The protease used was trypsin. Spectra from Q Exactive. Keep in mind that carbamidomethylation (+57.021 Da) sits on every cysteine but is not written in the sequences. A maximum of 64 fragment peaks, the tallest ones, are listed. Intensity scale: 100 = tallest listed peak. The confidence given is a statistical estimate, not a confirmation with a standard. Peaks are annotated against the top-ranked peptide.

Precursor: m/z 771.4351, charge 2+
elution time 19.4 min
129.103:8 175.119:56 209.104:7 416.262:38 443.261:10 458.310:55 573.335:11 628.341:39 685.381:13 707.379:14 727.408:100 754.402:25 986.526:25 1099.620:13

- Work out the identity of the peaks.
  175.119 [y1+ +R] | 416.262 [y4+ +GLA] | 628.341 [y6+ +PD] | 986.526 [y9+ +ETK] | 1099.620 [y10+ +L] | 443.261 [b5+] | 685.381 [b7+ +LE]

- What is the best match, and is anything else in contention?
  KAATALETKPDGLAR, very strong

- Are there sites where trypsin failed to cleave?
  Yes: after K1 (1 in all).

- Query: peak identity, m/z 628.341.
  What appears at m/z 628.341 is y6+, namely the last 6 residues (PDGLAR), charge 1+.

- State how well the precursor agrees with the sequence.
  Theoretical m/z 771.4359; mass error -1.1 ppm.

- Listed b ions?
  b5 and b7.